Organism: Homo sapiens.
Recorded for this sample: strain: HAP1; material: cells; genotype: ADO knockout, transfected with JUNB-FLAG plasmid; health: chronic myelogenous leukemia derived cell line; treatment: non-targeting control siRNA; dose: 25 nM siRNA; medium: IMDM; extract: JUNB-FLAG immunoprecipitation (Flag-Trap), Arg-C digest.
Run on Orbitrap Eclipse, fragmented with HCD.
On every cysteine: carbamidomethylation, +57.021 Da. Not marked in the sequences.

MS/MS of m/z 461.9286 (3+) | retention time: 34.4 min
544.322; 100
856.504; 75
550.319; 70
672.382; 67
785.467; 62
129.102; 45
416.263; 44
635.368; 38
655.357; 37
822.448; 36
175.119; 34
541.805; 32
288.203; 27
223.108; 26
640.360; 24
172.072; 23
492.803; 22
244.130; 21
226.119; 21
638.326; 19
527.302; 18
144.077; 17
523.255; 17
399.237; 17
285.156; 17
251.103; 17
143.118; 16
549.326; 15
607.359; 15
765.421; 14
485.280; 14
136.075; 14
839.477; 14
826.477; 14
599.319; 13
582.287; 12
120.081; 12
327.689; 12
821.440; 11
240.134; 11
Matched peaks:
544.322  y4
856.504  y7
550.319  y9++
672.382  y5
785.467  y6
416.263  y3
635.368  y11++
655.357  y5-NH3
822.448  b8-H2O
175.119  y1
541.805  y9-NH3++
288.203  y2
172.072  b2
492.803  y8++
244.130  internal DK
527.302  y4-NH3
144.077  a2
399.237  y3-NH3
285.156  b3
839.477  y7-NH3
599.319  b6
582.287  b6-NH3
Likeliest peptide: NGLDKALQQQLR
Probability: 0.99
Molecular formula: C58H102N20O19
Precursor error: +0.7 ppm
Explained intensity: 71%
Backbone bonds with an ion: 11 of 11
Source protein: tRNA-dihydrouridine(47) synthase [NAD(P)(+)]-like (DUS3L, Q96G46)
Taxon: Homo sapiens
Measured neutral mass: 1382.764 Da
Order taken from the database: none